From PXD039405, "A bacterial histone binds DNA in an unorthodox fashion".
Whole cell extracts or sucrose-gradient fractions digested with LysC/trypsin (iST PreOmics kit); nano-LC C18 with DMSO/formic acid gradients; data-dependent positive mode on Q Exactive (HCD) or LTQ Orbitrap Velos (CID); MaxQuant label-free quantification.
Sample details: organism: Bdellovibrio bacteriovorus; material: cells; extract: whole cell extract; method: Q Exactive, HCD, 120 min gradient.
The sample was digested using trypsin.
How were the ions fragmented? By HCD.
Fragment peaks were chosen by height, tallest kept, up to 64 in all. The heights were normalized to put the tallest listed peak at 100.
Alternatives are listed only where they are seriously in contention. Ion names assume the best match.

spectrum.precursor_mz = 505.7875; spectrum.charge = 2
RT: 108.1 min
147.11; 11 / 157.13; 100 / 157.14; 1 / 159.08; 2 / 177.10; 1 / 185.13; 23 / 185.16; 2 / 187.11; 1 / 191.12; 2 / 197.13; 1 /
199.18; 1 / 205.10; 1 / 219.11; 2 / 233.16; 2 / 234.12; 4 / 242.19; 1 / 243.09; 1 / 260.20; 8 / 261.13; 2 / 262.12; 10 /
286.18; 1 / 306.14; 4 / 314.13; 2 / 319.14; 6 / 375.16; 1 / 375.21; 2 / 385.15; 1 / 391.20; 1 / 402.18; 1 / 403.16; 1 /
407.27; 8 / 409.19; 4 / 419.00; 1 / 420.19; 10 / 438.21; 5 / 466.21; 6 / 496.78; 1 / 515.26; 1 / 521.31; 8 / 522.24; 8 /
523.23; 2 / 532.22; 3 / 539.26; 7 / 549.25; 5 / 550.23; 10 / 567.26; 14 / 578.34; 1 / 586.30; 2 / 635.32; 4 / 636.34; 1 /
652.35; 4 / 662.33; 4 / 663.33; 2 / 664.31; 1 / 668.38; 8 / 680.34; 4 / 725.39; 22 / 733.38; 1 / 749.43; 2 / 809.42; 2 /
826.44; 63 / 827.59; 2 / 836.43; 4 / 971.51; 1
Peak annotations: 147.11 [y1+]; 260.20 [y2+]; 407.27 [y3+]; 521.31 [y4+]; 668.38 [y5+]; 725.39 [y6+]; 826.44 [y7+]; 185.13 [b2+]; 286.18 [b3+]; 242.19 [y2-H2O+]; 809.42 [y7-NH3+]; 586.30 [b6-H2O+]; 157.13 [a2+]; 496.78 [p-H2O++]; 159.08 [int(TG)]; 177.10 [int(GF-CO)]; 205.10 [int(GF)]; 234.12 [int(FN-CO)]; 262.12 [int(FN)]; 306.14 [int(TGF)]; 319.14 [int(GFN)]; 375.21 [int(NFI)]; 409.19 [int(FNF)]; 420.19 [int(TGFN)]; 466.21 [int(GFNF)]
Peptide: AITGFNFIK
Confidence: confident
Molecular formula: C49H75N11O12 | Error: +0.8 ppm | Bond coverage: 7 of 8 | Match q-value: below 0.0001